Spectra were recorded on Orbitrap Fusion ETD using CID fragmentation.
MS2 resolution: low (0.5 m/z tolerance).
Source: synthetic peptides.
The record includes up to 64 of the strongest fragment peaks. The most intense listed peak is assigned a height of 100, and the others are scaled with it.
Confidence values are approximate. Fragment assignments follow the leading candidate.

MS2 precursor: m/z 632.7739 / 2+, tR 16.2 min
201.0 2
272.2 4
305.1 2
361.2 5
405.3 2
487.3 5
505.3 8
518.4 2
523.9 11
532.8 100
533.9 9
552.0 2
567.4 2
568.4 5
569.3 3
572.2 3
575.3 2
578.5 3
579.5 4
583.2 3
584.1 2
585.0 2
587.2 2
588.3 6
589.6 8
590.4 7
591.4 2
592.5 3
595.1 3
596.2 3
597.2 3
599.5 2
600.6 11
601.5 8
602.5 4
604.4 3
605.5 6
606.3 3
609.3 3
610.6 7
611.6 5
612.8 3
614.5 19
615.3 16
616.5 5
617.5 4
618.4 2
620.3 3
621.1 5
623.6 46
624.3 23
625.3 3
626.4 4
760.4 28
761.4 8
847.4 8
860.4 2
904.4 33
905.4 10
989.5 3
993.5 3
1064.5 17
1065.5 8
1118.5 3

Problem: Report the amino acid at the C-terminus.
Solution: The residue is lysine (K).

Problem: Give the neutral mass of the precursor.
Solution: With 1.00728 as the proton mass, (m/z − 1.00728) × 2 = 1263.533 Da.

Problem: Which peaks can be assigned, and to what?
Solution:
405.3,y3
760.4,y6
847.4,y7
904.4,y8
1064.5,y9
532.8,y9^2
589.6,y10^2
361.2,b3
505.3,b5
860.4,b8
989.5,b9
1118.5,b10
523.9,y9-H2O^2
487.3,b5-H2O
623.6,prec-H2O^2
761.4,y6 13C
905.4,y8 13C
1065.5,y9 13C

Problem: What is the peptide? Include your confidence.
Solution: SLC(cam)GSPEEEEK
Est. probability: 99%

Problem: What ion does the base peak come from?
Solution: What appears at m/z 532.8 is y9^2, namely the last 9 residues (CGSPEEEEK), charge 2+.

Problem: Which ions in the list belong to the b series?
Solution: b3, b5, b8, b9 and b10.

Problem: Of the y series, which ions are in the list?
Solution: y3, y6, y7, y8, y9 and y10.